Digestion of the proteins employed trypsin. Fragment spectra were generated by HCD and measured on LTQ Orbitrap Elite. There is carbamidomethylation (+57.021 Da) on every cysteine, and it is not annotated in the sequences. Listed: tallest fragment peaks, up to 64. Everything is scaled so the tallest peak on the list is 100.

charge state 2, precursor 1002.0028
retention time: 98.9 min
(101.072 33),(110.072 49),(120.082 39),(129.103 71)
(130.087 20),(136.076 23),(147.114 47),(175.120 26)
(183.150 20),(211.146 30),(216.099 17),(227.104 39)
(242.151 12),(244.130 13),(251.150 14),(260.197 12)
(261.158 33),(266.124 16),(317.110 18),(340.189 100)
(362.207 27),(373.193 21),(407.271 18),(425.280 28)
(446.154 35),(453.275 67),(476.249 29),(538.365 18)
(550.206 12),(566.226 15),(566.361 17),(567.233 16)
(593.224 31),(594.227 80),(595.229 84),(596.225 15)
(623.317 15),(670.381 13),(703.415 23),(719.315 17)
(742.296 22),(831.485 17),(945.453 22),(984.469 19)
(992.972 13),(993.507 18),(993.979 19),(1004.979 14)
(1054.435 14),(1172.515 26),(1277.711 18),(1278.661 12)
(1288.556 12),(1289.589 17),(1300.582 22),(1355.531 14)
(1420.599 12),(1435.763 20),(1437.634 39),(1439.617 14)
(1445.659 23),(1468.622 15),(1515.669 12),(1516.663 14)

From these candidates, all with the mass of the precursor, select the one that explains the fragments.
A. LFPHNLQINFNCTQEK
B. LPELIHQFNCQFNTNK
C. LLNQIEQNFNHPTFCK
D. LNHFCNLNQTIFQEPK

Choice B, LPELIHQFNCQFNTNK.

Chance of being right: 0.99
Fragment matches:
- 340.19: b3
- 129.10: y1-H2O
- 453.28: b4
- 110.07: immonium H
- 147.11: y1
- 1437.63: y11
- 120.08: immonium F
- 227.10: internal-PE
- 261.16: y2
- 101.07: immonium Q
- 211.15: b2
- 476.25: y4
- 425.28: a4
- 362.21: y3
- 1172.52: y9
- 703.42: b6
- 1300.58: y10
- 945.45: y15^2+
- 183.15: a2
- 130.09: y1-NH3
- 538.37: a5
- 216.10: internal-NT
- 831.49: b7
- 566.36: b5
- 719.32: y11^2+
- 266.12: internal-HQ
- 623.32: y5
- 251.15: internal-IH
- 244.13: y2-NH3
- 1420.60: y11-NH3